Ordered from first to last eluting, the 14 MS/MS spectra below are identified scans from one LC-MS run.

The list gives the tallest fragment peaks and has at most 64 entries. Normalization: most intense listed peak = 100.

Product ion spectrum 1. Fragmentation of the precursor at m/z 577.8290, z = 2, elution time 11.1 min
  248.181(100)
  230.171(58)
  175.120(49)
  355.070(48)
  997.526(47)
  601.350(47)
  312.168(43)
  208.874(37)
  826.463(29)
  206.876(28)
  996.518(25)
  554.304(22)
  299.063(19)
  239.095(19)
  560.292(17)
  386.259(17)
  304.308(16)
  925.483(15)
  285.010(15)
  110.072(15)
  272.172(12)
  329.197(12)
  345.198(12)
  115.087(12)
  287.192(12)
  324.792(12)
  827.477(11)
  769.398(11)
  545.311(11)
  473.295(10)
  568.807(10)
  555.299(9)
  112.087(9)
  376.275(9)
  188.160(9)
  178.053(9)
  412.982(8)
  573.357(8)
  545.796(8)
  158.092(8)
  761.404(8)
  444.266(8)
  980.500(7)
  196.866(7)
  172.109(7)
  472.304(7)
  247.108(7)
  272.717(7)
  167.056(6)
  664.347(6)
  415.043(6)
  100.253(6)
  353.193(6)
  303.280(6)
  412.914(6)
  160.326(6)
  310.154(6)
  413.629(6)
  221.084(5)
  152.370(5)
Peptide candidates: {"[TMT6plex]-GVSQPQPGR": 0.99}
Explained intensity: 34%
Backbone bonds with an ion: 6 of 8
Fragment ions: R-NH3 immonium = 112.09, y1-NH3 = 158.09, y1 = 175.12, intact tag = 230.17, b1 = 287.19, y3-NH3 = 312.17, y3 = 329.20, b2 = 386.26, b3 = 473.30, y5 = 554.30, a4 = 573.36, b4 = 601.35, y7 = 769.40, b6 = 826.46

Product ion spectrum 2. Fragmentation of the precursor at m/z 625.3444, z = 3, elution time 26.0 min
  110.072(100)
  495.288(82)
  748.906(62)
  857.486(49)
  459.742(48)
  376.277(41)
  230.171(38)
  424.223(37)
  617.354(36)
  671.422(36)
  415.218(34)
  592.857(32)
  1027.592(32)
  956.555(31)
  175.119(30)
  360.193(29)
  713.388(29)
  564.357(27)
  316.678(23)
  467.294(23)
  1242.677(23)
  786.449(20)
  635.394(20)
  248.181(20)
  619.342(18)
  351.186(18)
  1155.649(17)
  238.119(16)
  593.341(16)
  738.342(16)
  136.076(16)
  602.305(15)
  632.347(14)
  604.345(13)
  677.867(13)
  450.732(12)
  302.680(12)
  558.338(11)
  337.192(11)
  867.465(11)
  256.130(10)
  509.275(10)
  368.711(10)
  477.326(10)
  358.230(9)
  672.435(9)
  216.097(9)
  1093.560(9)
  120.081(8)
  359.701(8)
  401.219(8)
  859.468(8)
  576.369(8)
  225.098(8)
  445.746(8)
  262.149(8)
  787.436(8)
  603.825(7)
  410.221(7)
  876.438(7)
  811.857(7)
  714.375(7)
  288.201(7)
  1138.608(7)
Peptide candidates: {"[TMT6plex]-AGHHSQAVADLQAALR": 0.99}
Explained intensity: 59%
Backbone bonds with an ion: 12 of 15
Fragment ions: H immonium = 110.07, y1 = 175.12, int(SQ) = 216.10, int(HS) = 225.10, intact tag = 230.17, y2 = 288.20, b4++ = 316.68, b5-H2O++ = 351.19, b2 = 358.23, b5++ = 360.19, b6-H2O++ = 415.22, b6++ = 424.22, b7-H2O++ = 450.73, b7++ = 459.74, a3 = 467.29, b3 = 495.29, b8++ = 509.28, y5 = 558.34, b10++ = 602.31, precursor-H2O+++ = 619.34, b4 = 632.35, y6 = 671.42, y7 = 786.45, y8 = 857.49, y9 = 956.56, y10 = 1027.59, y11 = 1155.65, y12 = 1242.68

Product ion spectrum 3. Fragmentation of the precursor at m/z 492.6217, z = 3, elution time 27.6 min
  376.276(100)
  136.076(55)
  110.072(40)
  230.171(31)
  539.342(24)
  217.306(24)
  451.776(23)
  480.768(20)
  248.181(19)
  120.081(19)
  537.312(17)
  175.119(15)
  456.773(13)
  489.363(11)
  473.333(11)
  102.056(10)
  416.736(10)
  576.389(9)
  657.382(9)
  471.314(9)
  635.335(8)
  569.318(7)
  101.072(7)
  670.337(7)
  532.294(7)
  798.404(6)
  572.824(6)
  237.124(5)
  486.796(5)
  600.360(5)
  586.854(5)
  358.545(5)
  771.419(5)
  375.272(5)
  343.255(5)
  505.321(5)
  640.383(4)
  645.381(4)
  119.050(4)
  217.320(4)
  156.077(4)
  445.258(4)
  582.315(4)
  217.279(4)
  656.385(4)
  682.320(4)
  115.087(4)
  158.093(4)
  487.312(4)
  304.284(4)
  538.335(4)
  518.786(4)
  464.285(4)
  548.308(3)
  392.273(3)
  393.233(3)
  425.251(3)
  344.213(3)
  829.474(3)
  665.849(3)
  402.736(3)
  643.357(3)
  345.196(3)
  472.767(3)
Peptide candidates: {"[TMT6plex]-LQEGNESLK[TMT6plex]": 0.99}
Explained intensity: 31%
Backbone bonds with an ion: 8 of 8
Fragment ions: Q immonium = 101.07, E immonium = 102.06, intact tag = 230.17, b1 = 343.26, y4-H2O++ = 344.21, y1 = 376.28, b2 = 471.31, y2 = 489.36, y3 = 576.39, b3 = 600.36, b4 = 657.38, b5 = 771.42

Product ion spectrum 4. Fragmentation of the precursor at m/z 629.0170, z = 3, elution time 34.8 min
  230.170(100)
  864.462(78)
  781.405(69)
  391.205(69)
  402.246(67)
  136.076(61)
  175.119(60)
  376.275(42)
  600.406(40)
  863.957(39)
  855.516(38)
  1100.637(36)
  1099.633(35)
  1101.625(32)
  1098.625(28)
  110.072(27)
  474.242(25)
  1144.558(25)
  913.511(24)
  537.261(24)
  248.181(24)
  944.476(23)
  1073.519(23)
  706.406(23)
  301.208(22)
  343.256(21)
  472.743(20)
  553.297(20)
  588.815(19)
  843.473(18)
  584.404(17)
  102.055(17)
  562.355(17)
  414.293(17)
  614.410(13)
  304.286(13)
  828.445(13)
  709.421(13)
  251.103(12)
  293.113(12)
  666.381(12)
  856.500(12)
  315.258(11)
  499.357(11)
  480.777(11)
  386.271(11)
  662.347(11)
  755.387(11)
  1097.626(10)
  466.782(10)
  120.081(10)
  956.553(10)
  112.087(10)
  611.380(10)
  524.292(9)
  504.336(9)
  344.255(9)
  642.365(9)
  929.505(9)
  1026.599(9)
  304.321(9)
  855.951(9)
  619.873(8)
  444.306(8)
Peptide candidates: {"[TMT6plex]-EDK[TMT6plex]ESEFWK[TMT6plex]": 0.90}
Explained intensity: 20%
Backbone bonds with an ion: 6 of 8
Fragment ions: E immonium = 102.06, F immonium = 120.08, intact tag = 230.17, y1 = 376.28, b2 = 474.24, b4++ = 480.78, b5++ = 524.29, y2 = 562.36, b6++ = 588.82, b7++ = 662.35, y7++ = 706.41, y3 = 709.42, b8++ = 755.39

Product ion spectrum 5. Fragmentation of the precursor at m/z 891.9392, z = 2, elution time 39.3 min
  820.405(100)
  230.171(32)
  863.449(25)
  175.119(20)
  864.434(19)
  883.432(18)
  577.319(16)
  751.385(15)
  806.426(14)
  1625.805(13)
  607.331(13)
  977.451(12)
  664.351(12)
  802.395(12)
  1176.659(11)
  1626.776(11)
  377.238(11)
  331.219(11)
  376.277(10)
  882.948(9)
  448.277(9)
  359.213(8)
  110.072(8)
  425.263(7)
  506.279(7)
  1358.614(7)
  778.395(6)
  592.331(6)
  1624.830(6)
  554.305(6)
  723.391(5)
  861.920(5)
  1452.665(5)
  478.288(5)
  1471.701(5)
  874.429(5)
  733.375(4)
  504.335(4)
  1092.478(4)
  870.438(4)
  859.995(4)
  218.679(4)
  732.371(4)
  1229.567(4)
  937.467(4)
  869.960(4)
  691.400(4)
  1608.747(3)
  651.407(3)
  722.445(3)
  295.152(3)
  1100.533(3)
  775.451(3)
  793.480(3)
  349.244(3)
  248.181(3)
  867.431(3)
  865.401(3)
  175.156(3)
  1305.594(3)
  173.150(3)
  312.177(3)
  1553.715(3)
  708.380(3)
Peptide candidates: {"[TMT6plex]-TFNVDMYEEIHR": 0.99}
Explained intensity: 32%
Backbone bonds with an ion: 11 of 11
Fragment ions: H immonium = 110.07, y1 = 175.12, intact tag = 230.17, y2-NH3 = 295.15, y2 = 312.18, b1 = 331.22, y3 = 425.26, b2 = 478.29, y4 = 554.31, b3 = 592.33, b4 = 691.40, b5 = 806.43, precursor-NH3++ = 883.43, b6 = 937.47, y7 = 977.45, y8 = 1092.48, b7 = 1100.53, b8 = 1229.57, y10 = 1305.59, b9 = 1358.61, y11 = 1452.67, b10 = 1471.70, b11 = 1608.75

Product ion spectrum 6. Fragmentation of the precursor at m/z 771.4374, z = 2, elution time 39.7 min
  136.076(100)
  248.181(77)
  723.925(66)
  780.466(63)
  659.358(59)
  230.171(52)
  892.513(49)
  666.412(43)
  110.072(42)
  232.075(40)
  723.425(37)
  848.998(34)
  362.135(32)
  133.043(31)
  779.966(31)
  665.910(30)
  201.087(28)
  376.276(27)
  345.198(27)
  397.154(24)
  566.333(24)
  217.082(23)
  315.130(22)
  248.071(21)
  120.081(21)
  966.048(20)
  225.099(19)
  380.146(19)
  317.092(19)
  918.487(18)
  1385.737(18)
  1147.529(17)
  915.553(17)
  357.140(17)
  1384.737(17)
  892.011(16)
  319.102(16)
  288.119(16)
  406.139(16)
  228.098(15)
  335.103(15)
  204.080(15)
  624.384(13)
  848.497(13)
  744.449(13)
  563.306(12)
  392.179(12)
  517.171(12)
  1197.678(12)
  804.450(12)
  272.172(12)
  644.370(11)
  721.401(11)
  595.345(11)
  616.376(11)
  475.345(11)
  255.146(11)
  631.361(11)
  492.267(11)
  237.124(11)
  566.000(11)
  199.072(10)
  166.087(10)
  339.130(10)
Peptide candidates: {"[TMT6plex]-DFALQNPGVVPR": 0.90}
Explained intensity: 14%
Backbone bonds with an ion: 6 of 11
Fragment ions: F immonium = 120.08, intact tag = 230.17, y2-NH3 = 255.15, y2 = 272.17, b1 = 345.20, b2 = 492.27, b3 = 563.31, y6 = 624.38, y7-NH3 = 721.40, b5 = 804.45, b6 = 918.49, y11 = 1197.68

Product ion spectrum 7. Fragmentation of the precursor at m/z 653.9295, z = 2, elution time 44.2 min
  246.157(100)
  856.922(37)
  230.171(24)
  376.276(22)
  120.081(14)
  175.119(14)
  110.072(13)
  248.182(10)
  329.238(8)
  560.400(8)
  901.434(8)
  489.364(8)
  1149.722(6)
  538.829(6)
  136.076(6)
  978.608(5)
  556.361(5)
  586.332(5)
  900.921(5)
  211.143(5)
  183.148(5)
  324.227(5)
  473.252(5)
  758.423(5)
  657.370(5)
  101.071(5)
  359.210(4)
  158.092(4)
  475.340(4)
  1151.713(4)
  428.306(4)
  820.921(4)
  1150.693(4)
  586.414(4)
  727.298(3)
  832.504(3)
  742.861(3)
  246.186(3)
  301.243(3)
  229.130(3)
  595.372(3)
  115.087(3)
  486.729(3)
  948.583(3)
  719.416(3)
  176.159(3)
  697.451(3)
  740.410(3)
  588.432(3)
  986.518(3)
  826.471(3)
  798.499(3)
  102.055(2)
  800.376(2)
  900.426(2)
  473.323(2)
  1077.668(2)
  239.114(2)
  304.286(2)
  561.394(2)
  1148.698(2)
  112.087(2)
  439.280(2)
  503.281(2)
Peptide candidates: {"[TMT6plex]-VVQYLVK[TMT6plex]": 0.90}
Explained intensity: 16%
Backbone bonds with an ion: 6 of 6
Fragment ions: Q immonium = 101.07, Y immonium = 136.08, a1 = 301.24, b1 = 329.24, y1 = 376.28, b2 = 428.31, y2 = 475.34, b3 = 556.36, y3 = 588.43, b4 = 719.42, b5 = 832.50, y6 = 978.61

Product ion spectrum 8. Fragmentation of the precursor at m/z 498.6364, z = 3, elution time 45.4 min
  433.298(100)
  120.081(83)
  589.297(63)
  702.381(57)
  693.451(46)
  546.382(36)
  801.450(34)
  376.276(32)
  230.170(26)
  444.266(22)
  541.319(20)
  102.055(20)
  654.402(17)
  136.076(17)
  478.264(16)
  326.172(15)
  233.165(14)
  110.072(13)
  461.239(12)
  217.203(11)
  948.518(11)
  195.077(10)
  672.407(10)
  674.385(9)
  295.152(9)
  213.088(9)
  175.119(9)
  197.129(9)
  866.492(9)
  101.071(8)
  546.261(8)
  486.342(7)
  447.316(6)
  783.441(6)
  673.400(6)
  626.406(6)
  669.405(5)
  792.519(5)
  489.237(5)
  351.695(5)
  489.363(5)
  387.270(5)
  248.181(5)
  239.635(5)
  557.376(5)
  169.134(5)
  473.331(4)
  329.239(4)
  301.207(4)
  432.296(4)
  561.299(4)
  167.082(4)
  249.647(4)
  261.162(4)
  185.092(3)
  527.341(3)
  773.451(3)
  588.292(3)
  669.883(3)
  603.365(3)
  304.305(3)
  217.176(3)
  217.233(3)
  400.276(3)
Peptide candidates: {"[TMT6plex]-AC[Carbamidomethyl]QLVFIGK[TMT6plex]": 0.99}
Explained intensity: 62%
Backbone bonds with an ion: 8 of 8
Fragment ions: Q immonium = 101.07, F immonium = 120.08, intact tag = 230.17, int(FI-CO) = 233.17, int(FI) = 261.16, b1 = 301.21, y1 = 376.28, y2 = 433.30, b2 = 461.24, y3 = 546.38, a3 = 561.30, b3 = 589.30, a4 = 674.39, y4 = 693.45, b4 = 702.38, a5 = 773.45, b5-H2O = 783.44, y5 = 792.52, b5 = 801.45, b6 = 948.52

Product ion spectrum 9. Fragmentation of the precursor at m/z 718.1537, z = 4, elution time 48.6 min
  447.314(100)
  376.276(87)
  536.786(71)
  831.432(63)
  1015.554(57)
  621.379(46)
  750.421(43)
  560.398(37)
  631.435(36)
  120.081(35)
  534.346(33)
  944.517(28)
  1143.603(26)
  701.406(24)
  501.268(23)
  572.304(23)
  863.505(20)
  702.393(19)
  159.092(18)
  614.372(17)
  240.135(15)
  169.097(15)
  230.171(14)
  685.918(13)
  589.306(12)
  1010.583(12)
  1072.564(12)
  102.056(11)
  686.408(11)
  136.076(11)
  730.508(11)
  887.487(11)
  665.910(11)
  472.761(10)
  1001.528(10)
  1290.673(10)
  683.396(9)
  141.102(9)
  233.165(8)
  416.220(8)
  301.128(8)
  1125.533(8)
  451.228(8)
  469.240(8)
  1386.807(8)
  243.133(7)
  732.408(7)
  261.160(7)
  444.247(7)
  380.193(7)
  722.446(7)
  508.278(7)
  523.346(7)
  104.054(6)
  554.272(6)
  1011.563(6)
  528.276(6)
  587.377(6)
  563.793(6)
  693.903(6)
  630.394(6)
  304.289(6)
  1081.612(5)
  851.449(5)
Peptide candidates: {"[TMT6plex]-ETELELAPAAGTAPLSETEVALAK[TMT6plex]": 0.90}
Explained intensity: 43%
Backbone bonds with an ion: 11 of 23
Fragment ions: E immonium = 102.06, intact tag = 230.17, int(APA) = 240.14, y1 = 376.28, y2 = 447.31, int(PAAGTA) = 469.24, y3 = 560.40, b3 = 589.31, y4 = 631.44, y11++ = 693.90, b4 = 702.39, y5 = 730.51, b5 = 831.43, b6 = 944.52, y19-NH3++ = 1011.56, b7 = 1015.55, y11 = 1386.81
Likely co-fragmented peptide: [TMT6plex]-ALAESWNAAFLESSAK[TMT6plex], charge 3, m/z 718.40; its peaks: y3 = 534.35, b4 = 614.37, y4 = 621.38, b5 = 701.41, y5 = 750.42, y6 = 863.51, b6 = 887.49, b7 = 1001.53, b8 = 1072.56, y8 = 1081.61, b9 = 1143.60, b10 = 1290.67

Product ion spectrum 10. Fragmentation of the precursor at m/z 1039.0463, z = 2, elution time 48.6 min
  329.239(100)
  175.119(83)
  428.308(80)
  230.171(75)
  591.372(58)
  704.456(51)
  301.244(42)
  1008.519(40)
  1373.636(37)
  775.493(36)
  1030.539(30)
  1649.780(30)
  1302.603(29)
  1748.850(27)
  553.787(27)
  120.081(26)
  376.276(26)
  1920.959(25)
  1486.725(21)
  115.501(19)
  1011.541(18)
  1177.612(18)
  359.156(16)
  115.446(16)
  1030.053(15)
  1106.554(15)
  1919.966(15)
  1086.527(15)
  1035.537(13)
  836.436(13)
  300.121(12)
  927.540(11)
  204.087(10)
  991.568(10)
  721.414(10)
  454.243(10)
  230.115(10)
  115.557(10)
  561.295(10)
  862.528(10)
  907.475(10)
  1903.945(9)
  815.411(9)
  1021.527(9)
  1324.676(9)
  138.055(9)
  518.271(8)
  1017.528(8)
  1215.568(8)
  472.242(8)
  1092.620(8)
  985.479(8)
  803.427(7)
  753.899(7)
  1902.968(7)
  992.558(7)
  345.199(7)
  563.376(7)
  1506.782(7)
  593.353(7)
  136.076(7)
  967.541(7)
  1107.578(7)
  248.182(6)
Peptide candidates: {"[TMT6plex]-VVYLASETFNYSAIDR": 0.99}
Explained intensity: 62%
Backbone bonds with an ion: 10 of 15
Fragment ions: F immonium = 120.08, Y immonium = 136.08, y1 = 175.12, intact tag = 230.17, a1 = 301.24, b1 = 329.24, b2 = 428.31, y5 = 561.30, a3 = 563.38, b3 = 591.37, b4 = 704.46, b5 = 775.49, b6 = 862.53, y8 = 985.48, b7 = 991.57, precursor-NH3++ = 1030.54, y9 = 1086.53, b8 = 1092.62, y10 = 1215.57, y11 = 1302.60, y12 = 1373.64, y13 = 1486.73, y14 = 1649.78, y15 = 1748.85, b15 = 1902.97

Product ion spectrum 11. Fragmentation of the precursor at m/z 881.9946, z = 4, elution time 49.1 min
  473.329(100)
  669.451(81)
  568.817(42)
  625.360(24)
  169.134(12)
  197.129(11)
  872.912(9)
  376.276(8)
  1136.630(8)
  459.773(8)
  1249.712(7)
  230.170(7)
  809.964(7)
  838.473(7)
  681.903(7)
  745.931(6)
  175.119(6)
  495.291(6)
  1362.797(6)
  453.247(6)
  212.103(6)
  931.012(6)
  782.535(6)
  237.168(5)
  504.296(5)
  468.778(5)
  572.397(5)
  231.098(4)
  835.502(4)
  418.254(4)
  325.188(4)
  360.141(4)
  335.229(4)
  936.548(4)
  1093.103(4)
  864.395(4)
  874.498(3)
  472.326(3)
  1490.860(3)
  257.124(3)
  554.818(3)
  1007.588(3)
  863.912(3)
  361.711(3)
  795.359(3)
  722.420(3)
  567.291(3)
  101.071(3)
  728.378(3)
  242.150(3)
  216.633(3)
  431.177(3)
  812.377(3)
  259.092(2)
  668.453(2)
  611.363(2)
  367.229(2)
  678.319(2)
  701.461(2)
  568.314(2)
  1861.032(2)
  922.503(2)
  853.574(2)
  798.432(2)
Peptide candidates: {"[TMT6plex]-HGLANLTAELLQQGANPNLQTEEALPVPK[TMT6plex]": 0.99}
Explained intensity: 89%
Backbone bonds with an ion: 19 of 28
Fragment ions: Q immonium = 101.07, int(PV-CO) = 169.13, int(PV) = 197.13, int(NP) = 212.10, intact tag = 230.17, int(TE) = 231.10, y2++ = 237.17, int(LQ) = 242.15, int(QQ) = 257.12, int(EE) = 259.09, int(PNL) = 325.19, y4++ = 335.23, int(TEE) = 360.14, b5++ = 361.71, b1 = 367.23, y1 = 376.28, b6++ = 418.25, int(TEEA) = 431.18, int(PNLQ) = 453.25, b7-H2O++ = 459.77, b7++ = 468.78, y2 = 473.33, b8-H2O++ = 495.29, b8++ = 504.30, b9++ = 568.82, y3 = 572.40, b10++ = 625.36, y4 = 669.45, b11++ = 681.90, b5 = 722.42, b12++ = 745.93, y5 = 782.54, b13++ = 809.96, b6 = 835.50, b14++ = 838.47, y6 = 853.57, b16-NH3++ = 922.50, b16++ = 931.01, b7 = 936.55, b8 = 1007.59, b19++ = 1093.10, b9 = 1136.63, b10 = 1249.71, b11 = 1362.80, b12 = 1490.86, b16 = 1861.03

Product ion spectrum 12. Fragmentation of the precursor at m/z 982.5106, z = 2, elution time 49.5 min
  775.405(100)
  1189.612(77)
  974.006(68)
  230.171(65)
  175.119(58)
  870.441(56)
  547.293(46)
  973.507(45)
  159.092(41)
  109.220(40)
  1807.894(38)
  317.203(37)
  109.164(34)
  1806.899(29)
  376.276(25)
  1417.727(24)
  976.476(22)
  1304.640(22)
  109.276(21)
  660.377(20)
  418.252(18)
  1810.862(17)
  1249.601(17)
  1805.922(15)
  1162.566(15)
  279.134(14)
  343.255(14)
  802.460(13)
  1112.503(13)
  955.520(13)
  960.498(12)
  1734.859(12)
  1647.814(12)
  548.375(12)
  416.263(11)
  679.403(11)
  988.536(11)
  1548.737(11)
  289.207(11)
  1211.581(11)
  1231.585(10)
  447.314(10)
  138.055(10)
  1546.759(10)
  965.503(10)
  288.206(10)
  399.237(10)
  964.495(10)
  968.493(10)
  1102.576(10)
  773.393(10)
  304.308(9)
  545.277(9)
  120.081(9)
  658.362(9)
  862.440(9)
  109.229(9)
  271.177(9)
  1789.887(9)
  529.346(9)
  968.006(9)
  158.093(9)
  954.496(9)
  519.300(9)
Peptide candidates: {"[TMT6plex]-STELDSNWSWLQLR": 0.99}
Explained intensity: 62%
Backbone bonds with an ion: 13 of 13
Fragment ions: y1-NH3 = 158.09, W immonium = 159.09, y1 = 175.12, intact tag = 230.17, y2-NH3 = 271.18, y2 = 288.21, a1 = 289.21, b1 = 317.20, y3-NH3 = 399.24, y3 = 416.26, b2 = 418.25, a3 = 519.30, y4 = 529.35, b3 = 547.29, b4 = 660.38, b5 = 775.41, y6 = 802.46, b6 = 862.44, precursor-H2O++ = 973.51, precursor-NH3++ = 974.01, b7 = 976.48, y7 = 988.54, y8 = 1102.58, b8 = 1162.57, y9 = 1189.61, b9-H2O = 1231.59, b9 = 1249.60, y10 = 1304.64, y11 = 1417.73, y12 = 1546.76, b11 = 1548.74, y13 = 1647.81, b13 = 1789.89

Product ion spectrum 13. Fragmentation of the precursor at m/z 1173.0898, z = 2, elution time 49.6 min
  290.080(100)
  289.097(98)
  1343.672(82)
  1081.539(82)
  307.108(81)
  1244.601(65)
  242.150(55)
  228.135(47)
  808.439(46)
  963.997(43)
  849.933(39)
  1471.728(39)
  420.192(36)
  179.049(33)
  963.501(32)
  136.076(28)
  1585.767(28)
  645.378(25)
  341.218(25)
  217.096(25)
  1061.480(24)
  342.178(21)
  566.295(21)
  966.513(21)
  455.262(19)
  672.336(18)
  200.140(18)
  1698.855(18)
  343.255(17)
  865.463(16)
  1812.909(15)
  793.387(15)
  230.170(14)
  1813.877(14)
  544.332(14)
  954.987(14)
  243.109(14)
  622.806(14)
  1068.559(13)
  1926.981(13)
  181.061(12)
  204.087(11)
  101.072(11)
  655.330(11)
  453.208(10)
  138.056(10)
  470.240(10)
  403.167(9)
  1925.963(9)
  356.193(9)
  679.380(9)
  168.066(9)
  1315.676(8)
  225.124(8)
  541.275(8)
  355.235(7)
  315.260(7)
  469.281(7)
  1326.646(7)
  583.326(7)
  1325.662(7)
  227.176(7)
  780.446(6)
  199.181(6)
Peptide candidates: {"[TMT6plex]-ISNTYGTDYVQNLNLLQC[Carbamidomethyl]": 0.99}
Explained intensity: 75%
Backbone bonds with an ion: 16 of 17
Fragment ions: Q immonium = 101.07, Y immonium = 136.08, y1 = 179.05, int(LL-CO) = 199.18, int(VQ-CO) = 200.14, int(LL) = 227.18, int(VQ) = 228.14, intact tag = 230.17, int(LQ) = 242.15, int(QN) = 243.11, y2-H2O = 289.10, y2-NH3 = 290.08, y2 = 307.11, a1 = 315.26, int(LNL) = 341.22, int(VQN) = 342.18, b1 = 343.26, int(LLQ) = 355.24, int(QNL) = 356.19, y3-NH3 = 403.17, y3 = 420.19, int(VQNL) = 455.26, int(NLLQ) = 469.28, int(QNLN) = 470.24, b3 = 544.33, b4 = 645.38, a5 = 780.45, b5 = 808.44, b6 = 865.46, b7 = 966.51, b8 = 1081.54, b9 = 1244.60, a10 = 1315.68, b10-H2O = 1325.66, b10-NH3 = 1326.65, b10 = 1343.67, b11 = 1471.73, b12 = 1585.77, b13 = 1698.86, b14 = 1812.91

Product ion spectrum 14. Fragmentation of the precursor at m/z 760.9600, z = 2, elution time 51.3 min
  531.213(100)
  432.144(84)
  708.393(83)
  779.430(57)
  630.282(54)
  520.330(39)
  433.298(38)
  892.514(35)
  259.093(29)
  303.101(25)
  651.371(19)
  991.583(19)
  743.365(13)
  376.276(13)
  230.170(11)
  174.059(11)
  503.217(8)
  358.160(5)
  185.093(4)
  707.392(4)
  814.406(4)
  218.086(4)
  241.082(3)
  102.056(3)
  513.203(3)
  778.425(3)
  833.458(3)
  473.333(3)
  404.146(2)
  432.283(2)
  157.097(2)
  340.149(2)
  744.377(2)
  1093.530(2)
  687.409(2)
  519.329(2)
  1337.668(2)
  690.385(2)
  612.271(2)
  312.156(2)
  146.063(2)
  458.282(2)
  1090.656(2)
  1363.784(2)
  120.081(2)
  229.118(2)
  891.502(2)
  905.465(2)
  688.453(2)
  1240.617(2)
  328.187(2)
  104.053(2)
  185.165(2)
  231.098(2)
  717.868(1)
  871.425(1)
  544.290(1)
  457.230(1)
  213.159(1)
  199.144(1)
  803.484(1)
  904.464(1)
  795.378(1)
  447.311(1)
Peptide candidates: {"[TMT6plex]-LDFLDQLAK[TMT6plex]": 0.90}
Explained intensity: 5%
Backbone bonds with an ion: 5 of 8
Fragment ions: F immonium = 120.08, intact tag = 230.17, y1 = 376.28, y2 = 447.31, b2 = 458.28, y4 = 688.45, y5 = 803.48, b5 = 833.46

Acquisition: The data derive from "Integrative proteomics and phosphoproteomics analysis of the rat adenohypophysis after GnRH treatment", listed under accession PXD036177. This one is from Rattus norvegicus. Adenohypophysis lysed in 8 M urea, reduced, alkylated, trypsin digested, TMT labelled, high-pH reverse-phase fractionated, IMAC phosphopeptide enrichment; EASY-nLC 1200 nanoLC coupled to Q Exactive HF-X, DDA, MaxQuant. Experimental condition: material: adenohypophysis; multiplexed conditions: negative control and GnRH (gonadorelin) treated. Peptides were produced with trypsin as the protease. Fragmentation = HCD.